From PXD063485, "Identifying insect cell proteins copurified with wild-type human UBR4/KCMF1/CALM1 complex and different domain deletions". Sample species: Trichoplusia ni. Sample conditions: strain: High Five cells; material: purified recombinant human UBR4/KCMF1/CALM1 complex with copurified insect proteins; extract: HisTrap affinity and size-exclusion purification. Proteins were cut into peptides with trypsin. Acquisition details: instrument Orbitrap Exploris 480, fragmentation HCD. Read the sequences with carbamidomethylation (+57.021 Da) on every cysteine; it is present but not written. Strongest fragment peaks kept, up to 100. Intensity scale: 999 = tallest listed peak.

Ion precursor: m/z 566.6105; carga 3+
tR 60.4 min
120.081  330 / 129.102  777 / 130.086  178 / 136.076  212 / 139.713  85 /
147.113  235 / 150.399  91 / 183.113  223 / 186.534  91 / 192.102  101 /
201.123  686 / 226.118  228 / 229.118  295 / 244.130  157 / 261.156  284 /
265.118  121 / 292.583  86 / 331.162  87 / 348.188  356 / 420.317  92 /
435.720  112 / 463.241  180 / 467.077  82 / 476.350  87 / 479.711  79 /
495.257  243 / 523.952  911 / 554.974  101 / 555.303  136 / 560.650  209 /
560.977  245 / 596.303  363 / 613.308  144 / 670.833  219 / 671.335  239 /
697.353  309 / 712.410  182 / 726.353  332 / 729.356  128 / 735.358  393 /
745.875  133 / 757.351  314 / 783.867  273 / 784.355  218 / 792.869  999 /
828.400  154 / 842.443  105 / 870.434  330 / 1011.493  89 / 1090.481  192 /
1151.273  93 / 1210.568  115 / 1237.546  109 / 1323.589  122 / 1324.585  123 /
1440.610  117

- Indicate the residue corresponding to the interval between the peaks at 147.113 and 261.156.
  gap=114.043; residue=asparagine (N); residue mass=114.043

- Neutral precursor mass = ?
  1696.810 Da, obtained as 3 × (m/z − 1.00728).

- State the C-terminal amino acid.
  Lysine (K)

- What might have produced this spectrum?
  #1 LDEIRNEMTTFSNK, probability 99%

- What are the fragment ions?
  {"120.081": "immonium F", "129.102": "y1-H2O", "130.086": "y1-NH3", "147.113": "y1", "201.123": "a2", "229.118": "b2", "244.130": "y2-NH3", "261.156": "y2", "331.162": "y3-NH3", "348.188": "y3", "435.720": "b7^2", "495.257": "y4", "596.303": "y5", "670.833": "y11^2", "671.335": "y11^2 iso1", "697.353": "y6", "726.353": "y12-H2O^2", "735.358": "y12^2", "783.867": "y13-H2O^2", "784.355": "y13-NH3^2", "792.869": "y13^2", "828.400": "y7", "842.443": "a7", "870.434": "b7"}

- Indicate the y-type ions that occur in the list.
  y1, y2, y3, y4, y5, y6, y7, y11, y12 and y13.

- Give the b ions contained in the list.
  b2 and b7.

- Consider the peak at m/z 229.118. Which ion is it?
  You are looking at b2 at m/z 229.118, which corresponds to the first 2 residues (LD), charge 1+.